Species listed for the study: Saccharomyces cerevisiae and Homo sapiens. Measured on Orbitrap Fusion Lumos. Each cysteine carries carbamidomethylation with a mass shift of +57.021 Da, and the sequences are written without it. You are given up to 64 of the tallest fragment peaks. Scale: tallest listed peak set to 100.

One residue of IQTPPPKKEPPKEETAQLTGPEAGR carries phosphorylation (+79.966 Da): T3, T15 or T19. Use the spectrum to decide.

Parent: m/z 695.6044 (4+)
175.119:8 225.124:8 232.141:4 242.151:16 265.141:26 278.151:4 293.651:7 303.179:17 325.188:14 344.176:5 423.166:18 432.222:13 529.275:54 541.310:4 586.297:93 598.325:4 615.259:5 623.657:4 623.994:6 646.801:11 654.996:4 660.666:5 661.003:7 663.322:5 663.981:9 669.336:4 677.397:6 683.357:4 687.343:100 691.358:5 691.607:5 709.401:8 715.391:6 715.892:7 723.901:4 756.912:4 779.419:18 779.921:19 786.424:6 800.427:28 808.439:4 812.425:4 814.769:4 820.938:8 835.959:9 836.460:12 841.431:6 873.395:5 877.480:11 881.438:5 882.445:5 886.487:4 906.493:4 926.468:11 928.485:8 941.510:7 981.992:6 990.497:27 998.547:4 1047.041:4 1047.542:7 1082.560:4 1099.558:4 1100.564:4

The site of modification is T3; the peptide is IQT[Phospho]PPPKKEPPKEETAQLTGPEAGR. Modification at T3 explains b3 at 423.166, y22(3+) at 786.424 and y11 at 1100.564; modification at T15 does not. The signal assigned to b3 at 423.166, y7 at 687.343 and b17(2+) at 990.497 is compatible with T3 and not with T19.

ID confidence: firm, 99%
Interpreted peaks:
175.12  y1
225.12  b2-NH3
232.14  y2
242.15  b2
265.14  y5(2+)
293.65  y6(2+)
303.18  y3
325.19  b3-H3PO4
344.18  y7(2+)
423.17  b3
432.22  y4
529.28  y5
586.30  y6
660.67  b17(3+)
661.00  b17(3+)+i
669.34  y7-H2O
677.40  internal PPPKKE
687.34  y7
691.36  p-NH3(4+)
691.61  p-NH3(4+)+i
786.42  y22(3+)
800.43  y8
877.48  b16-H3PO4(2+)
882.45  b15-NH3(2+)
926.47  b16(2+)
928.49  y9
941.51  b17-H3PO4(2+)
981.99  b17-NH3(2+)
990.50  b17(2+)
1047.04  b18(2+)
1047.54  b18(2+)+i
1099.56  b9
1100.56  y11